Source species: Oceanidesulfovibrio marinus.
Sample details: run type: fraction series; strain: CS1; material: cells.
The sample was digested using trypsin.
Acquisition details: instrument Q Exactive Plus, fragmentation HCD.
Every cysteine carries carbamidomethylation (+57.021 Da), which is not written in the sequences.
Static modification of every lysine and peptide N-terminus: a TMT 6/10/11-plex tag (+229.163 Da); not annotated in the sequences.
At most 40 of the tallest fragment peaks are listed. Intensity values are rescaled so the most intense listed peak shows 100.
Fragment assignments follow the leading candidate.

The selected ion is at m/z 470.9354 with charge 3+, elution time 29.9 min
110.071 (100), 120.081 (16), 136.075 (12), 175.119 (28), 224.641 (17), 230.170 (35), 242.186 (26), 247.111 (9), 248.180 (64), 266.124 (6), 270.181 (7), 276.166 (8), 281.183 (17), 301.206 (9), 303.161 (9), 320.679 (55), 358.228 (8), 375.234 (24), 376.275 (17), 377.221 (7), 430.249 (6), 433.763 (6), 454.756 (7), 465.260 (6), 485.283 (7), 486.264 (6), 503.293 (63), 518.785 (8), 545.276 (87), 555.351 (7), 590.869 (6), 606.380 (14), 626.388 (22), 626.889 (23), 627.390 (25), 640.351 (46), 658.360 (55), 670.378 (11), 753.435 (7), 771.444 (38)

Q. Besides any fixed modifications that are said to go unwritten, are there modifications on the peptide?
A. No, none to report.

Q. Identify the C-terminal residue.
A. R, arginine.

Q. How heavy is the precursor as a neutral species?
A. 1409.784 Da, found by subtracting 1.00728 from the m/z and multiplying the difference by 3.

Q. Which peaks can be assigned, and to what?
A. 110.071 is immonium H, 175.119 is y1, 230.170 is cleaved tag, 266.124 is int HQ, 276.166 is y2, 301.206 is b1, 320.679 is y5++, 375.234 is y3, 377.221 is y6++, 430.249 is b2, 433.763 is y7++, 454.756 is b6++, 465.260 is p-NH3+++, 485.283 is y4-H2O, 486.264 is y4-NH3, 503.293 is y4, 518.785 is b7++, 545.276 is b3, 640.351 is y5, 658.360 is b4, 753.435 is y6, 771.444 is b5

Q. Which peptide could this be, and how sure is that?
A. AEDILHQVTR (very strong)

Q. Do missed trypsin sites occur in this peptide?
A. No missed sites.